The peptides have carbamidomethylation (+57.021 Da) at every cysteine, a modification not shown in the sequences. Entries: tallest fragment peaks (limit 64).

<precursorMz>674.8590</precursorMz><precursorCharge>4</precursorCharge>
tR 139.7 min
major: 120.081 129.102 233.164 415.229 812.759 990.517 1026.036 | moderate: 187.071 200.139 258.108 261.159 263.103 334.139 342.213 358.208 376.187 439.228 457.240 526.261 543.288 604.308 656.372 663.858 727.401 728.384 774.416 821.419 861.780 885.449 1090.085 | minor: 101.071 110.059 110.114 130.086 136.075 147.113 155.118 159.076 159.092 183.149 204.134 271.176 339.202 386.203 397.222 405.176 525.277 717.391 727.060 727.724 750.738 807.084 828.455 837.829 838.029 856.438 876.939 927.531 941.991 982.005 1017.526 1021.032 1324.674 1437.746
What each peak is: y1 (147.113); y2 (204.134); y4 (358.208); y5 (415.229); y6 (543.288); y7 (656.372); y9 (828.455); y13(2+) (663.858); y14(2+) (728.384); y15(2+) (821.419); y17(2+) (941.991); y18(2+) (990.517); y19(2+) (1026.036); y20(2+) (1090.085); y20(3+) (727.060); y21(3+) (750.738); y22(3+) (774.416); y24(3+) (861.780); b2 (261.159); b3 (376.187); b7 (717.391); b9 (927.531); b15(2+) (885.449); b18(2+) (1021.032); b22(3+) (812.759); y1-18 (129.102); y1-17 (130.086); y6-17 (526.261); y14-18 (1437.746); y18-17(2+) (982.005); y19-17(2+) (1017.526); b15-17(2+) (876.939); a2 (233.164); DA-28 internal (159.076); DA internal (187.071); AK internal (200.139); DAA internal (258.108); FD internal (263.103); AAK internal (271.176); FDA internal (334.139); PIQ internal (339.202); AAKA internal (342.213); DAAK internal (386.203); FDAA internal (405.176); Imm-Q (101.071); Imm-F (120.081); Imm-W (159.092)
Top hit: IFDAAKAPIQWEERNVTAIQGPGGK
Probability correct: 99%
Close rivals: none close
Modified residues: none; Molecular formula: C121H190N34O36; Calculated mass: 2695.4082 Da; Backbone bonds with an ion: 21 of 24; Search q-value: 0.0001; Protein: Isocitrate dehydrogenase [NAD] subunit alpha, mitochondrial (IDH3A, P50213); Measured neutral mass: 2695.407 Da

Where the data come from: The sample originates from Homo sapiens. Experimental condition: material: brain; extract: sarkosyl-insoluble fraction; method: label-free LC-MS/MS, Q Exactive Plus. Peptides were generated by digestion with trypsin. Fragmentation method: HCD.